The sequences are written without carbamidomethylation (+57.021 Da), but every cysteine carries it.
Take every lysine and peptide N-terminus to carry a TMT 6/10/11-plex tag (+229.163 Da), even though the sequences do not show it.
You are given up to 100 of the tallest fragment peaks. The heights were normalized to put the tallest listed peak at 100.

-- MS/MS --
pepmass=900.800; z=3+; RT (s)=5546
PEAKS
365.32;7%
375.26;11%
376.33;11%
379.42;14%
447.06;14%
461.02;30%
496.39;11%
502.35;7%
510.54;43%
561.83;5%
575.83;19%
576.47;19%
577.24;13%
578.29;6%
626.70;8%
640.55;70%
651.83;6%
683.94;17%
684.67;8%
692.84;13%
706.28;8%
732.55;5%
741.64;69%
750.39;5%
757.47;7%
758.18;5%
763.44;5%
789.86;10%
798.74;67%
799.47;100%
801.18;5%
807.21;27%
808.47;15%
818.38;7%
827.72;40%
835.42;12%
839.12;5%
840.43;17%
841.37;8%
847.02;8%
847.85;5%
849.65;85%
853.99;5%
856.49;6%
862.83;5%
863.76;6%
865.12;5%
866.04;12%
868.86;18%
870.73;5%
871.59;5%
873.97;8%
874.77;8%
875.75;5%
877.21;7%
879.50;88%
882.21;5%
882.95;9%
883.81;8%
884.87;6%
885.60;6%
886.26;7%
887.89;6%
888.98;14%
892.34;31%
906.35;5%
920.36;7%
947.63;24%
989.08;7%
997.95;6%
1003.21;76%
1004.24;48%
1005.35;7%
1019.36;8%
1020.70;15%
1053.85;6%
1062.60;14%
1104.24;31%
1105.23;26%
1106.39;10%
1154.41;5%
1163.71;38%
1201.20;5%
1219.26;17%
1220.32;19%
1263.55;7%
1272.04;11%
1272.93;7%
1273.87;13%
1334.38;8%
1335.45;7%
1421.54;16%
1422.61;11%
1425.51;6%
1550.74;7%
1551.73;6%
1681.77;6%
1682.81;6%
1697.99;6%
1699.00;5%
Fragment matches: 706.28 [y6]; 807.21 [y7 +T]; 906.35 [y8 +V]; 1003.21 [y9 +P]; 1104.24 [y10 +T]; 1219.26 [y11 +D]; 1334.38 [y12 +D]; 1421.54 [y13 +S]; 757.47 [b3 +KGI]; 379.42 [b3++]; 920.36 [b4 +Y]; 461.02 [b4++]; 1019.36 [b5 +V]; 510.54 [b5++]; 575.83 [b6++ +M]; 640.55 [b7++ +E]; 683.94 [b8++ +S]; 741.64 [b9++ +D]; 798.74 [b10++ +D]; 849.65 [b11++ +T]; 947.63 [b13++ +PV]; 997.95 [b14++ +T]; 1062.60 [b15++ +E]; 1163.71 [b17++ +SD]; 1220.32 [b18++ +L]; 1263.55 [b19++ +S]; 789.86 [b10-H2O++]; 840.43 [b11-H2O++]; 892.34 [a4]; 888.98 [b12-H2O++ or y8-NH3]; 1004.24 [y9 M+1]; 1105.23 [y10 M+1]; 1335.45 [y12 M+1]; 1422.61 [y13 M+1]
Leading candidate: KGIYVMESDDTPVTESDLSR
Confidence in the match: 0.99
Theoretical neutral mass: 2699.3730 Da
Share of listed intensity explained: 55%
Precursor neutral mass: 2699.378 Da

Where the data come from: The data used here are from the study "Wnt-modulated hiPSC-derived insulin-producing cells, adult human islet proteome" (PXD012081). Taxonomy: Homo sapiens. The digestion used trypsin. Instrument and fragmentation method: Orbitrap Fusion, CID. Fragment masses are of low resolution, good to about 0.5 m/z.